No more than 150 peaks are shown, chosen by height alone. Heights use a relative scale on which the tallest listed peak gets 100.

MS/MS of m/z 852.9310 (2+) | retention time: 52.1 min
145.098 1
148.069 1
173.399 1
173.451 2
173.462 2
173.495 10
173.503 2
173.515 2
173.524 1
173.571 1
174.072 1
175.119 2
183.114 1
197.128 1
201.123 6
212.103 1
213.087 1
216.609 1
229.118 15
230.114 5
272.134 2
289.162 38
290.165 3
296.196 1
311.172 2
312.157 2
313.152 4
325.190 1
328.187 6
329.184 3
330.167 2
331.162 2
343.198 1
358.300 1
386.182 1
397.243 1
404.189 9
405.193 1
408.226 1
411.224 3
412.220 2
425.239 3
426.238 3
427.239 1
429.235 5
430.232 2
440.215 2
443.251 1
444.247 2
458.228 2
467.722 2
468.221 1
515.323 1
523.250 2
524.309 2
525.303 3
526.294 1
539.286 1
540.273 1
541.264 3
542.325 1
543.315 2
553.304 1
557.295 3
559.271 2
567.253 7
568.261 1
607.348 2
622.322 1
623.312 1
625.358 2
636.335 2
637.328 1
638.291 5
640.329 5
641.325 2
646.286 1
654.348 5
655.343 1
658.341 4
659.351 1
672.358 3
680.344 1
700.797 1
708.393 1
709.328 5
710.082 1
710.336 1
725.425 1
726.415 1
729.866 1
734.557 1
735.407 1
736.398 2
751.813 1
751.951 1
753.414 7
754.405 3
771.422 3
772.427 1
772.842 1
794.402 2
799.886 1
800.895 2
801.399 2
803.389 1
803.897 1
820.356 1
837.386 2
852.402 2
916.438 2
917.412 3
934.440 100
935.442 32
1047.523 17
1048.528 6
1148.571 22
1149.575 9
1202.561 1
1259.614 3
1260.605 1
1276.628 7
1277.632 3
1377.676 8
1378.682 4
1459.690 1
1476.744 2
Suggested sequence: VEVTQTLPQAAYN(deam)NR (99%)
Mods: deamidation on N13 | Molecular formula: C73H117N21O26 | Calculated monoisotopic mass: 1703.8479 Da | Error: -0.2 ppm | Intensity explained: 78% | Cleavages seen: 13 of 14 | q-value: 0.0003 | Observed mass: 1703.847 Da | Stretches of unproven order: V1-E2
Ions assigned:
934.440,y8
289.162,y2
935.442,y8 iso1
1148.571,y10
1047.523,y9
229.118,b2
1149.575,y10 iso1
404.189,y3
1377.676,y12
1276.628,y11
567.253,y4
753.414,b7-18
201.123,a2
1048.528,y9 iso1
328.187,b3
640.329,b6-18
638.291,y5
230.114,TQ internal
709.328,y6
429.235,b4
313.152,TQT-18 internal
658.341,b6
1378.682,y12 iso1
1277.632,y11 iso1
411.224,b4-18
771.422,b7
557.295,b5
754.405,b7-17
917.412,y8-17
290.165,y2 iso1
329.184,VTQ internal
312.157,EVT-18 internal
430.232,VTQT internal
1476.744,y13
331.162,TQT internal
175.119,y1
458.228,EVTQ internal
467.722,y8^2
837.386,y7
444.247,TQTL internal
311.172,VTQ-18 internal
330.167,EVT internal
272.134,y2-17
212.103,TQ-18 internal
539.286,b5-18
772.427,b7 iso1
659.351,b6 iso1
680.344,y12-18^2
646.286,PQAAYN(deam) internal
710.336,y6 iso1
568.261,y4 iso1
820.356,y7-17
729.866,y13-18^2
343.198,QTL internal
468.221,y8^2 iso1
405.193,y3 iso1

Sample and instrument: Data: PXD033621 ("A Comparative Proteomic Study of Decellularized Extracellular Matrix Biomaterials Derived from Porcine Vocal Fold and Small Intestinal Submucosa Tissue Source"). The sample was prepared from Sus scrofa. The peptides come from proteins digested with trypsin. Recorded on Orbitrap Fusion.